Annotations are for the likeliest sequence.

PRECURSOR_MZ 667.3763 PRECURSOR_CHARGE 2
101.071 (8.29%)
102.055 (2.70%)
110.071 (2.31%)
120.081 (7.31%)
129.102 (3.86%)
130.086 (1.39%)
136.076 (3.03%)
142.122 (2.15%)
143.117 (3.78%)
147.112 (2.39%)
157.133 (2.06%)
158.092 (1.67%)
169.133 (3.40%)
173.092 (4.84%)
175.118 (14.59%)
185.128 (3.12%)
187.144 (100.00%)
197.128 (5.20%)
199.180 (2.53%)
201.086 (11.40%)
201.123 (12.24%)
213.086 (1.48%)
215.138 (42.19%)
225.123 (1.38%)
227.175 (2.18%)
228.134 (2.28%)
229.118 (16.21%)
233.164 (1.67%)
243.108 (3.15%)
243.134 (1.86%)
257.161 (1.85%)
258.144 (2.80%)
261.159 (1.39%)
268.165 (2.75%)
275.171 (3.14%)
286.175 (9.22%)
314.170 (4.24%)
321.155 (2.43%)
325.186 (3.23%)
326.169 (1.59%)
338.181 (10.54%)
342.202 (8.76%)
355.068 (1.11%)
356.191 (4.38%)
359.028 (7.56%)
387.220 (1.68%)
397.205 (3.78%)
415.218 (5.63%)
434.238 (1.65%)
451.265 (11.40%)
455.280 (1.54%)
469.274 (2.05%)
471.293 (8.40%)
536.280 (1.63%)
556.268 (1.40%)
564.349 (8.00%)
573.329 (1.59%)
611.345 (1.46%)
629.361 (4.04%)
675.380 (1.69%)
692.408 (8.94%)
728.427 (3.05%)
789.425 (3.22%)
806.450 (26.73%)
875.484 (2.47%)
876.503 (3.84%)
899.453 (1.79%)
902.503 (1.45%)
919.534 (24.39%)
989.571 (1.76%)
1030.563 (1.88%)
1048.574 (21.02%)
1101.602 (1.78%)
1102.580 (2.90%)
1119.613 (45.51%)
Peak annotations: 175.118 y1 +R, 338.181 y2 +Y, 451.265 y3 +L, 564.349 y4 +I, 692.408 y5 +Q, 806.450 y6 +N, 919.534 y7 +L, 1048.574 y8 +E, 1119.613 y9 +A, 215.138 b2 +TL, 286.175 b3 +A, 415.218 b4 +E, 158.092 y1-17, 321.155 y2-17, 434.238 y3-17, 675.380 y5-17, 789.425 y6-17, 902.503 y7-17, 1030.563 y8-18, 1101.602 y9-18, 1102.580 y9-17, 197.128 b2-18, 268.165 b3-18, 397.205 b4-18, 187.144 a2, 387.220 a4, 157.133 internal LA-28, 173.092 internal AE-28, 185.128 internal LA, 199.180 internal IL-28, 201.086 internal AE, 225.123 internal EL-18, 227.175 internal IL, 228.134 internal LN, 243.108 internal NQ, 243.134 internal EL, 314.170 internal LAE, 356.191 internal LNQ, 469.274 internal LNQI, 101.071 imm(Q), 102.055 imm(E), 136.076 imm(Y)
Match: TLAELNQILYR (secure)
Explained intensity: 77%
Bonds covered: 9 of 10
Source protein: Glycogen debranching enzyme (AGL, P35573)
Protein's organism: Homo sapiens
Residues whose order the peaks leave open: T1-L2

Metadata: The sample under study is from Homo sapiens. The sample: run type: fraction series; strain: MHCC97H; material: cells; health: hepatocellular carcinoma; method: Q Exactive, data-dependent LC-MS/MS. Frag. method: HCD.